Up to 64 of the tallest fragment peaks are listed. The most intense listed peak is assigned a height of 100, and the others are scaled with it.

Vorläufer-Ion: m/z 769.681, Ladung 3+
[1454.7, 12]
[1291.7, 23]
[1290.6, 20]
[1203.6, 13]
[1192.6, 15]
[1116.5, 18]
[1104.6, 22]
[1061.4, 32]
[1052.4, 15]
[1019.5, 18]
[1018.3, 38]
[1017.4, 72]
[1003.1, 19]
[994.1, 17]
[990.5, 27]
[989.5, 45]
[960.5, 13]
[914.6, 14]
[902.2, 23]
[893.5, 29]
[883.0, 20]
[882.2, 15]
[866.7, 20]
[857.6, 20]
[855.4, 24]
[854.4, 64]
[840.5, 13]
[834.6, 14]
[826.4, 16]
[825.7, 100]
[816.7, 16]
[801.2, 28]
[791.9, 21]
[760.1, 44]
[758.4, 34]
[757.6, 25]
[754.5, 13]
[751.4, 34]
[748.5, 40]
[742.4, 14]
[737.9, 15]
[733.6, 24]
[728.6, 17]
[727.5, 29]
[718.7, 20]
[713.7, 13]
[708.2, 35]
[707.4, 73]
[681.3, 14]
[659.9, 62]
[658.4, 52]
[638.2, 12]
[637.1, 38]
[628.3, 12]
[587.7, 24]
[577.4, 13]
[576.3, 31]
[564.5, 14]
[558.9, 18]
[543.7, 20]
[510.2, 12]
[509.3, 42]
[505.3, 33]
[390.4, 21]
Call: GETEKLPSFN[Deamidated]SVYM[Oxidation]MADSGAR (prob. 95%)
Formula: C97H151N25O36S2
Intensity explained: 62%
Cleavages seen: 13 of 20
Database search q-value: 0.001
Interpreted peaks: y5 at 505.3, y6 at 576.3, y7 at 707.4, y8 at 854.4, y9 at 1017.4, y9 2+ at 509.3, y10 at 1116.5, y10 2+ at 558.9, y11 at 1203.6, y12 2+ at 659.9, y13 2+ at 733.6, y15 2+ at 825.7, y16 2+ at 882.2, y19 2+ at 1061.4, b6 at 658.4, b9 at 989.5, b10 at 1104.6, b12 at 1290.6, b13 2+ at 727.5, b14 2+ at 801.2, b15 2+ at 866.7, b16 2+ at 902.2, b18 2+ at 1003.1, b14-H2O 2+ at 791.9, b15-H2O 2+ at 857.6, b18-H2O 2+ at 994.1, y6 isotope at 577.4, y7 isotope at 708.2, y8 isotope at 855.4, b9 isotope at 990.5, y9 isotope at 1018.3

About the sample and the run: The study covers Bathymodiolus thermophilus and Bathymodiolus azoricus. Recorded for this sample: material: gill tissue. The digestion used trypsin. The fragment scans are low resolution (about ±0.5 m/z).